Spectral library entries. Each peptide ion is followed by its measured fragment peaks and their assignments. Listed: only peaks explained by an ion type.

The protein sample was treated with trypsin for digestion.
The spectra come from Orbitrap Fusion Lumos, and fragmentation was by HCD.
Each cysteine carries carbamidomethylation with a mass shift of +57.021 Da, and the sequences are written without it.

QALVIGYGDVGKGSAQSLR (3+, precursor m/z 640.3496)
172.107 92 <a2>
182.091 134 <b2-H2O>
200.102 179 <b2>
295.175 86 <b3-H2O>
296.159 108 <b3-NH3>
313.186 252 <b3>
394.242 151 <b4-H2O>
395.227 291 <b4-NH3>
412.253 72 <b4>
452.253 70 <y9^2+>
501.788 120 <y10^2+>
574.327 58 <y5>
587.811 83 <y12^2+>
634.344 616 <p-H2O^3+>
697.851 999 <y14^2+>
718.381 364 <y7>
754.393 987 <y15^2+>
803.927 294 <y16^2+>
860.469 177 <y17^2+>
903.496 369 <y9>
1002.569 103 <y10>
1174.618 96 <y12>
Probability: 99%